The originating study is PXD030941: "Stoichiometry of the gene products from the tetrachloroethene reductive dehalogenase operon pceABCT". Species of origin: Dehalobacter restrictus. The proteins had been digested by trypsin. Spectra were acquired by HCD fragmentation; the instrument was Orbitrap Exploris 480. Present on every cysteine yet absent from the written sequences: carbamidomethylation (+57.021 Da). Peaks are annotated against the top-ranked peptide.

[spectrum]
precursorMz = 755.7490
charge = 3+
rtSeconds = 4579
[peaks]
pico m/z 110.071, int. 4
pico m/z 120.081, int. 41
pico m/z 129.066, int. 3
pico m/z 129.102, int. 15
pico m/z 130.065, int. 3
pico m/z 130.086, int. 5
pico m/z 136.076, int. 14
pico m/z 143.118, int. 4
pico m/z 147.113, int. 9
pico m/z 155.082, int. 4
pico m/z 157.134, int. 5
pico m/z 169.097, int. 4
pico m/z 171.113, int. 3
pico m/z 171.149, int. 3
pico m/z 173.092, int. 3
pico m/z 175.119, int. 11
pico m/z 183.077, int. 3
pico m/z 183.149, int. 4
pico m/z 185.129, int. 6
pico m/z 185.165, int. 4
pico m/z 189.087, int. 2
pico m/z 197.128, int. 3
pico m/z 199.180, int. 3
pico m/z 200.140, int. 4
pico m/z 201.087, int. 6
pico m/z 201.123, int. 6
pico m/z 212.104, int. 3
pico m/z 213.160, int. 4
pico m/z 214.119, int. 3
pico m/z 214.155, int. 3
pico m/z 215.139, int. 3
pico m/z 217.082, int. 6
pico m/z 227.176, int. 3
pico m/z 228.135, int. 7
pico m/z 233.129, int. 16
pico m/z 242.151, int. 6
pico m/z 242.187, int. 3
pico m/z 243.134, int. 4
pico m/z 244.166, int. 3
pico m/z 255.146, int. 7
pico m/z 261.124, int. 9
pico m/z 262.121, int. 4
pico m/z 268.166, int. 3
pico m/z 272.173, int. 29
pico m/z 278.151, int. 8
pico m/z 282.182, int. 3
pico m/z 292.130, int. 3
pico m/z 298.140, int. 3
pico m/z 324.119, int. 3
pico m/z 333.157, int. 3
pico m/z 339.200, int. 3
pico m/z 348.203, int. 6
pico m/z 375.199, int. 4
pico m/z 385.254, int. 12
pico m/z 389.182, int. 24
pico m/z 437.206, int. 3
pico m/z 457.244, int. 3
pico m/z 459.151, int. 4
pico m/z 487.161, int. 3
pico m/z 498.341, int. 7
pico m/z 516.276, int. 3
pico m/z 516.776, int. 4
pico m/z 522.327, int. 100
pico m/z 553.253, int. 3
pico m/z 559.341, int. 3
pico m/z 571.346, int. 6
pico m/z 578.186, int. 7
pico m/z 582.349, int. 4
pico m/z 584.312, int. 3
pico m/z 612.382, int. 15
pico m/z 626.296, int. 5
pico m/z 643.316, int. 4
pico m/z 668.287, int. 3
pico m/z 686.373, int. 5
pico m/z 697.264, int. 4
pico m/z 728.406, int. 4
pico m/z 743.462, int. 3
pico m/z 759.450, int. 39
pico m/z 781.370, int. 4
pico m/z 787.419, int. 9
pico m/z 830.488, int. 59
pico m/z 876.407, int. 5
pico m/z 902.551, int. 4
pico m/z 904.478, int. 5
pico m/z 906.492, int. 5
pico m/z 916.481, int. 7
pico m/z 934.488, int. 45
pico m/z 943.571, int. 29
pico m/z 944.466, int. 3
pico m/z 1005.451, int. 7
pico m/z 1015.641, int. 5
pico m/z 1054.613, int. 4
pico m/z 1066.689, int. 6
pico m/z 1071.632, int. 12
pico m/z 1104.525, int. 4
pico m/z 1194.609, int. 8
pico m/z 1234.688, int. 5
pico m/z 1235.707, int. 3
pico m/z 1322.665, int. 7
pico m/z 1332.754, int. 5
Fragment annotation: y1 175.119, y2 272.173, y3 385.254, y4 498.341, y5 612.382, y6 759.450, y7 830.488, y8 943.571, y9 1071.632, y10 1234.688, b2 242.187, b5 571.346, b6 686.373, b7 787.419, b8 934.488, b9(2+) 516.276, b10 1194.609, b11 1322.665, y2-NH3 255.146, y9-NH3 1054.613, b8-H2O 916.481, a8 906.492, IA-CO internal 157.134, IA internal 185.129, TD-CO internal 189.087, IT-H2O internal 197.128, LI-CO internal 199.180, NL-CO internal 200.140, QI-CO internal 214.155, IT internal 215.139, TD internal 217.082, LI internal 227.176, NL internal 228.135, PY-CO internal 233.129, QI internal 242.151, PY internal 261.124, FN internal 262.121, YQ internal 292.130, AFN internal 333.157, PYQ internal 389.182, immonium F 120.081, immonium Y 136.076
Call: KITDIDTFPYQIAFNLIPR
Estimated probability: 0.99
Mods: none
Chemical formula: C107H165N25O29
Mass error: +2.1 ppm
Protein's organism: Dehalobacter restrictus
Measured neutral mass: 2264.225 Da
Residues the ladder does not order: K1-I2, T3-I5